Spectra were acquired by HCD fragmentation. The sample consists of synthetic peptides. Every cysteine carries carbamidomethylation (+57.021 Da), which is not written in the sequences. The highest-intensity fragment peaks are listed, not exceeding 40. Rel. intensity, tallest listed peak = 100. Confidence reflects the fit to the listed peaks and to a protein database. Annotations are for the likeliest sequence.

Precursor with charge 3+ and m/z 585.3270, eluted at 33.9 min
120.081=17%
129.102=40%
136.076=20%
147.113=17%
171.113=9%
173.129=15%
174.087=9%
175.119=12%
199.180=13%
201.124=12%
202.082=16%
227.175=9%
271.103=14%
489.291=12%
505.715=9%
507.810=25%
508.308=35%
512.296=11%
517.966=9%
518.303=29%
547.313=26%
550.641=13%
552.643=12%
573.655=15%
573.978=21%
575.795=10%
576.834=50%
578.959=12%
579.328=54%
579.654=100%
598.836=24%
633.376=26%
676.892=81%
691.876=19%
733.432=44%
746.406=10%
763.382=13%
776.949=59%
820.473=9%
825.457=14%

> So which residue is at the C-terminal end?
Arginine, written R.

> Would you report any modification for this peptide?
No modifications to list.

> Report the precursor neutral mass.
From (m/z − 1.00728) × 3 we get 1752.959 Da.

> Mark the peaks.
m/z 579.654: p-NH3^3+
m/z 676.892: y13^2+
m/z 776.949: y15^2+
m/z 579.328: p-H2O^3+
m/z 576.834: y11^2+
m/z 733.432: y14^2+
m/z 508.308: y10^2+
m/z 518.303: y15^3+
m/z 633.376: y12^2+
m/z 547.313: y16^3+
m/z 202.082: b2
m/z 173.129: int(SL-CO)
m/z 271.103: b3-H2O
m/z 489.291: y14^3+
m/z 175.119: y1
m/z 201.124: int(SL)
m/z 171.113: int(GL)
m/z 820.473: y16^2+
m/z 174.087: a2

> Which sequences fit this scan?
* NSSLSLHGGLSSGLRLR, 0.99